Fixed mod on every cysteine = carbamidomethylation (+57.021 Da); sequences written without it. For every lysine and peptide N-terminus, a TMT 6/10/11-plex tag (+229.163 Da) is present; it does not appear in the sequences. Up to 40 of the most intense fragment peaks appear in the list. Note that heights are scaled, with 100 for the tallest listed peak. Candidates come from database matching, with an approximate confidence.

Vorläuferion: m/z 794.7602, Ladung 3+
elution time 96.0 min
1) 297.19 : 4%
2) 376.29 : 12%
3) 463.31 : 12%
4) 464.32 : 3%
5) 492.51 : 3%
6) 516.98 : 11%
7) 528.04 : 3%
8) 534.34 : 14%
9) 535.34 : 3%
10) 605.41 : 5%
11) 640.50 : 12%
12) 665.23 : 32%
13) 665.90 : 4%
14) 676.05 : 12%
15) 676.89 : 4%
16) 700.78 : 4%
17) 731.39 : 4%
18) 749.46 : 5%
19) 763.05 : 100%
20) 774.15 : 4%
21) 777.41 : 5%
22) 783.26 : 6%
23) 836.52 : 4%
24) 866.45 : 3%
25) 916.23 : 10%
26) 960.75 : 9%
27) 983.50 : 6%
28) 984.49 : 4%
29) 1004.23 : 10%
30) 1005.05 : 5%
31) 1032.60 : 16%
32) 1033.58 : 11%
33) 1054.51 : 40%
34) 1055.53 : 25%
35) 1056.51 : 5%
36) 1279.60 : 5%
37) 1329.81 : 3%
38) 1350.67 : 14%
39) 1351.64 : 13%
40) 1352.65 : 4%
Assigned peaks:
y1	376.29
y2	463.31
y3	534.34
y4	605.41
y6	749.46
y7	836.52
y9	1032.60
y9 2+	516.98
y13 2+	665.23
b8	983.50
b9	1054.51
b12	1279.60
b12 2+	640.50
b13	1350.67
b13 2+	676.05
b15 2+	774.15
b20 2+	960.75
b21 2+	1004.23
y6-H2O	731.39
b19-H2O 2+	916.23
y2 isotope	464.32
y3 isotope	535.34
b8 isotope	984.49
y9 isotope	1033.58
b9 isotope	1055.53
b13 isotope	1351.64
Interpretation: EPLGNDGAAPGAAPVSGSAASK, probability 0.90
PTMs: only the fixed ones | Formula: C96[13C]8H170N26[15N]2O35 | Precursor error: -0.2 ppm | Share of listed intensity explained: 66% | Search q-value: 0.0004 | From protein: Vacuolar protein sorting-associated protein 11 homolog (Vps11, Q91W86) | Position in protein: 20-41 | Order taken from the database: E1-A8, P10-A12, P14-V15, G17-S18

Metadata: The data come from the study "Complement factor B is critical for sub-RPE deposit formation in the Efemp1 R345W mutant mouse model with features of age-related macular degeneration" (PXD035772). The sample originates from Mus musculus. Whole eyes minus lens; reduction, alkylation, ethanol-chloroform precipitation, trypsin digestion, TMT11 labelling, pooled, high-pH reversed-phase fractionation into 12 fractions, SPS-MS3 on Orbitrap Fusion Lumos. Protease for the digest: trypsin. These are CID spectra acquired on Orbitrap Fusion Lumos. Low-resolution MS/MS; allow 0.5 m/z on fragment masses.